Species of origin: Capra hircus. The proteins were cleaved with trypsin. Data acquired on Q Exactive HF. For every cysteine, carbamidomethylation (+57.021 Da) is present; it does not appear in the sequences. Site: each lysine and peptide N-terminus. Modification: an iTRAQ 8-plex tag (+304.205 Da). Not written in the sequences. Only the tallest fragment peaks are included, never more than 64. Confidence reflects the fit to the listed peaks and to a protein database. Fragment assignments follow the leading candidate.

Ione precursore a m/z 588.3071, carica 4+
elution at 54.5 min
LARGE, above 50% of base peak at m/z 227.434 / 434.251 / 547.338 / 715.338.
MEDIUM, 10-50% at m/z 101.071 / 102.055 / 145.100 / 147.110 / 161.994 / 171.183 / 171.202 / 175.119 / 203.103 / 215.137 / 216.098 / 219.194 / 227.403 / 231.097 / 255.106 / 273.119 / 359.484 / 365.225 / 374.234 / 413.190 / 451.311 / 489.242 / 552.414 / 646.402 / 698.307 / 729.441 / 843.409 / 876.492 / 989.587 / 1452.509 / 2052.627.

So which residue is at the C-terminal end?
Arginine (R).

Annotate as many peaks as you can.
175.119: y1
489.242: y4
715.338: y6
843.409: y7
434.251: b1
547.338: b2
646.402: b3
876.492: b5
989.587: b6
273.119: y2-NH3
698.307: y6-NH3
413.190: y7-H2O++
729.441: b4-H2O
203.103: int TE-CO
216.098: int SQ
231.097: int TE
101.071: immonium Q
102.055: immonium E

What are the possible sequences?
ELVTELFGSQVQPEAQDR
Confidence: confident, 99%

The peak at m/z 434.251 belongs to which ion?
The ion b1 gives the peak at m/z 434.251; it corresponds to the first residue (E), charge 1+.

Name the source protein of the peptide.
GON7 subunit of KEOPS complex (A0A8C2PNM4), residues 42 to 59.

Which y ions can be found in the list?
y1, y4, y6 and y7.